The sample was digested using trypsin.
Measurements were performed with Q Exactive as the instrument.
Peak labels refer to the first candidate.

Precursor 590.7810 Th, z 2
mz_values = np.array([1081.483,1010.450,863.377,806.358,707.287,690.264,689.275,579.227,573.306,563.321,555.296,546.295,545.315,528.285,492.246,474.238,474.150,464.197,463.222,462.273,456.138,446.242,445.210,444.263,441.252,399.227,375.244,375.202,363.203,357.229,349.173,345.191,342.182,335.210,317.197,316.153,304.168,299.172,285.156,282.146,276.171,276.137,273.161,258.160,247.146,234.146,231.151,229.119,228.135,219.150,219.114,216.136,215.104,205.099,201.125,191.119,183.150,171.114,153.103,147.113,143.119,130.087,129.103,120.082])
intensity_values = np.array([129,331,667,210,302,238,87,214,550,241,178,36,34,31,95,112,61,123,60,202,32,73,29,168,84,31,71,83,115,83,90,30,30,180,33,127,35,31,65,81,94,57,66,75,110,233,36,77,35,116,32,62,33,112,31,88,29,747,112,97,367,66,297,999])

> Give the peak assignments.
147.113 is y1 +K | 234.146 is y2 +S | 349.173 is y3 +D | 464.197 is y4 +D | 579.227 is y5 +D | 707.287 is y6 +Q | 806.358 is y7 +V | 863.377 is y8 +G | 1010.450 is y9 +F | 1081.483 is y10 +A | 171.114 is b2 +VA | 375.202 is b4 +FG | 129.103 is y1-H2O | 130.087 is y1-NH3 | 216.136 is y2-H2O | 689.275 is y6-H2O | 690.264 is y6-NH3 | 153.103 is b2-H2O | 143.119 is a2 | 191.119 is int(AF-CO) | 205.099 is int(FG) | 219.114 is int(AF) | 228.135 is int(VQ) | 276.137 is int(AFG) | 285.156 is int(GVQ) | 304.168 is int(FGV) | 474.150 is int(QDDD) | 120.082 is immonium F

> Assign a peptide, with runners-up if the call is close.
VAFGVQDDDSK
Conf.: 0.99
Competing matches: none found

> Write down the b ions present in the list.
b2 and b4.

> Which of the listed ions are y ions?
y1, y2, y3, y4, y5, y6, y7, y8, y9 and y10.

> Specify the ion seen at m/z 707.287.
The peak at m/z 707.287 comes from y6, that is, the last 6 residues (QDDDSK), charge 1+.

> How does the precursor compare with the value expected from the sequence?
From the calculated m/z, 590.7777, an error of +5.6 ppm follows.